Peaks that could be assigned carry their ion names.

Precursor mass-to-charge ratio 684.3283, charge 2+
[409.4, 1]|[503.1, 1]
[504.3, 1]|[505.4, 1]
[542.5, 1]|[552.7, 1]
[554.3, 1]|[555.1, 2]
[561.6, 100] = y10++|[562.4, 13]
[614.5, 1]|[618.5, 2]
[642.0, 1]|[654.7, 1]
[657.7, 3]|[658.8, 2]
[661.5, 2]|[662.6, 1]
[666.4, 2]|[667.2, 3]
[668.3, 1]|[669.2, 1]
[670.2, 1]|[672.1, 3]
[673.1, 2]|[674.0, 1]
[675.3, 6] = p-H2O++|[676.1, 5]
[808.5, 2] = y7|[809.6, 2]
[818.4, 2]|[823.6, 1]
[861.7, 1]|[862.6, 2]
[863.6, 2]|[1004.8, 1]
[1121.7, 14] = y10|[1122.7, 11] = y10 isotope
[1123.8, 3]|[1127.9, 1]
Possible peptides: {"FVPSEFGQDVDK": "90%"}
Formula: C62H90N14O21 | Monoisotopic mass: 1366.6405 Da | Precursor error: +1.1 ppm | Bond coverage: 2 of 11 | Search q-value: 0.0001 | Order taken from the database: F1-V2, P3-E5, F6-K12

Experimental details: The biological source of the sample is Selaginella moellendorffii. Conditions of this sample: run type: fraction series; material: green tissue; extract: native protein extract, size exclusion chromatography; fraction: SEC fraction 26. For digestion, trypsin was used. The mass spectrometer used for acquisition was Orbitrap Fusion Lumos. Fragment tolerance: 0.5 m/z.